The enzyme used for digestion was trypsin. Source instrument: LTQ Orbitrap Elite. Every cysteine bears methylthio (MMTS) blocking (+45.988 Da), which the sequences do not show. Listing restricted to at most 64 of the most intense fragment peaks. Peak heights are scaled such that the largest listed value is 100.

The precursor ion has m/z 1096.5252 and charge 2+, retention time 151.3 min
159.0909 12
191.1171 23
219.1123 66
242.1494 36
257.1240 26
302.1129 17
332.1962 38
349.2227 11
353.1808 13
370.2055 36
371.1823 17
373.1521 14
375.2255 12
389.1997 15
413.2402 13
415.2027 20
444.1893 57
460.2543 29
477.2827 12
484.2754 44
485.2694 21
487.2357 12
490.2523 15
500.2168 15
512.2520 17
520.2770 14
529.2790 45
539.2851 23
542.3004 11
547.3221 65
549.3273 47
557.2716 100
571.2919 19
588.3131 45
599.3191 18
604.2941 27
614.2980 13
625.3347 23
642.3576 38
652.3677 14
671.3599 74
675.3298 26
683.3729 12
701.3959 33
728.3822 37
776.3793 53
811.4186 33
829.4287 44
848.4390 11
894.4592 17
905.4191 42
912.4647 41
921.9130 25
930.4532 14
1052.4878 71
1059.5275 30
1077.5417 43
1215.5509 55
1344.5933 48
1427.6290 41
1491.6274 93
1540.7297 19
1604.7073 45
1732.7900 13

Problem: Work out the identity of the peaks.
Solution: y3 (375.23); y4 (490.25); y5 (604.29); y6 (675.33); y7 (776.38); y8 (905.42); y9 (1052.49); y10 (1215.55); y11 (1344.59); y12 (1491.63); y13 (1604.71); b2 (219.11); b3 (332.20); b4 (460.25); b5 (588.31); b6 (701.40); b7 (848.44); y12-CH4SO (1427.63); y15-H2O 2+ (921.91); b5-NH3 (571.29); a2 (191.12); int IQQ (370.21)

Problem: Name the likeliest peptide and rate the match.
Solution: AFIQQIM[+15.9949]EYFETANDEVK
Reliability: 90%

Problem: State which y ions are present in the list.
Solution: y3, y4, y5, y6, y7, y8, y9, y10, y11, y12 and y13.